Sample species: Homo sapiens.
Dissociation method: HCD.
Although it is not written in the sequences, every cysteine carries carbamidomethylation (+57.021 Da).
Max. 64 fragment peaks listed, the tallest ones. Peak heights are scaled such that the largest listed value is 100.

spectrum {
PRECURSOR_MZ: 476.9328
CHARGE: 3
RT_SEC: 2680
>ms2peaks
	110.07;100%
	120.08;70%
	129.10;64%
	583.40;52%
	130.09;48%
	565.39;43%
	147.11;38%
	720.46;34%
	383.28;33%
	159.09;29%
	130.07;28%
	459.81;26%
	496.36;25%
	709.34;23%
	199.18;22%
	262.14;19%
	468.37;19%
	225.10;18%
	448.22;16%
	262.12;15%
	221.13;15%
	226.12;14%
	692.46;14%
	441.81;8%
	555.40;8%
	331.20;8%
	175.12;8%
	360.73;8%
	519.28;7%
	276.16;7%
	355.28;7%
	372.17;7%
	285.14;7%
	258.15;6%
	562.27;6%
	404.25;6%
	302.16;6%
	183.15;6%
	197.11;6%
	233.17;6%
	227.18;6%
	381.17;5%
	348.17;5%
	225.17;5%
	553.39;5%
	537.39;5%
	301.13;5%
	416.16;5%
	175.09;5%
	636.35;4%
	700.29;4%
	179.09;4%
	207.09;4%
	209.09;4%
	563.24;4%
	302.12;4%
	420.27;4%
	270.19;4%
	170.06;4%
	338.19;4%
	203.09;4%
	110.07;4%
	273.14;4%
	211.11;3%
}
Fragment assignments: 110.07 is imm H; 120.08 is imm F; 129.10 is y1-H2O; 130.09 is y1-NH3; 147.11 is y1; 159.09 is imm W; 197.11 is internal SH-CO; 199.18 is internal IL-CO; 207.09 is internal SH-H2O; 225.10 is internal SH; 227.18 is internal IL; 262.12 is internal FN; 262.14 is y2; 270.19 is b2; 273.14 is internal NW-CO; 285.14 is internal HF; 301.13 is internal NW; 302.12 is internal WD; 338.19 is internal LSH; 355.28 is a3; 360.73 is b6++; 372.17 is internal SHF; 383.28 is b3; 416.16 is internal NWD; 448.22 is y3; 468.37 is a4; 496.36 is b4; 555.40 is a5; 562.27 is y4; 565.39 is b5-H2O; 583.40 is b5; 692.46 is a6; 709.34 is y5; 720.46 is b6
Suggested sequence: RILLSHFNWDK
P(correct): 0.99
Chemical formula: C67H101N19O16; Precursor mass error: +6.4 ppm; Share of listed intensity explained: 78%; Bonds covered: 9 of 10; Source protein: E3 ubiquitin-protein ligase ARIH1 (ARIH1, Q9Y4X5); Neutral mass: 1427.777 Da; Stretches of unproven order: R1-I2